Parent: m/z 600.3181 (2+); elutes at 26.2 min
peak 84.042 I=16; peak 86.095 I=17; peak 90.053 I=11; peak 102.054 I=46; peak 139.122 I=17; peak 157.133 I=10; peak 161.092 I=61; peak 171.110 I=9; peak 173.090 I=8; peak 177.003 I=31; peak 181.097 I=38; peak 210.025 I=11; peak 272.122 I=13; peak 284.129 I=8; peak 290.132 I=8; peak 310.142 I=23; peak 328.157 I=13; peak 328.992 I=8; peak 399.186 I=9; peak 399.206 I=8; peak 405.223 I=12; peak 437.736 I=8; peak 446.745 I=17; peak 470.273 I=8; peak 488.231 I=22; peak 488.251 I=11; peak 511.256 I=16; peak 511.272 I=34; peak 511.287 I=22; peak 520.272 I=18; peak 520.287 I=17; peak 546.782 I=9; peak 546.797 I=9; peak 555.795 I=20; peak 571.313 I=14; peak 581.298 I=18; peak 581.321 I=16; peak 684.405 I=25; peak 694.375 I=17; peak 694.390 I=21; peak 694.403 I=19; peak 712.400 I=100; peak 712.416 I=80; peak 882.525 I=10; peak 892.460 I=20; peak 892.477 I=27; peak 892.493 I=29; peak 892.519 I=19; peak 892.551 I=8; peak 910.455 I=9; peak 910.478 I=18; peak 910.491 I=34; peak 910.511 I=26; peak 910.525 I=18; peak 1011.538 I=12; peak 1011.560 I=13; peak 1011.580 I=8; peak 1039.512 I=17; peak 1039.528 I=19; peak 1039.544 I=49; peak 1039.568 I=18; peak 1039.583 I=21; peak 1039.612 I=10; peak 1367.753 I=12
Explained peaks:
- b(6), 712.400
- y(2), 161.092
- b(9), 1039.544
- a(1), 102.054
- b(8), 910.491
- b(9)-H2O++, 511.272
- b(8)-H2O, 892.493
- a(6), 684.405
- y(5), 488.231
- b(6)-H2O, 694.390
- b(10)++, 555.795
- b(9)++, 520.272
- b(5)-H2O, 581.298
- b(8)-H2O++, 446.745
- immonium L/I, 86.095
- y(3)-H2O, 272.122
- a(9), 1011.538
- b(7)++, 405.223
- b(10)-H2O++, 546.782
- int. PTEA, 399.186
- y(3), 290.132
- b(4), 470.273
Proposed sequence: EIRAELPTEAA [secure, 99%]
Modifications: none
Calculated monoisotopic mass: 1198.6194 Da
Error: +1.9 ppm
Explained intensity: 45%
Backbone bonds with an ion: 6 of 10
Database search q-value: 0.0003
Protein: 5-methyltetrahydropteroyltriglutamate--homocysteine methyltransferase (metE, A0ABN8VG45)
Taxon: Streptomyces globisporus
Neutral mass: 1198.622 Da
Order not shown by the fragments: E1-A4, E5-L6

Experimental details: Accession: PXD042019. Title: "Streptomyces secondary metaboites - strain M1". The sample analysed here came from Streptomyces globisporus. The sample was digested using trypsin. Acquired on TripleTOF 5600.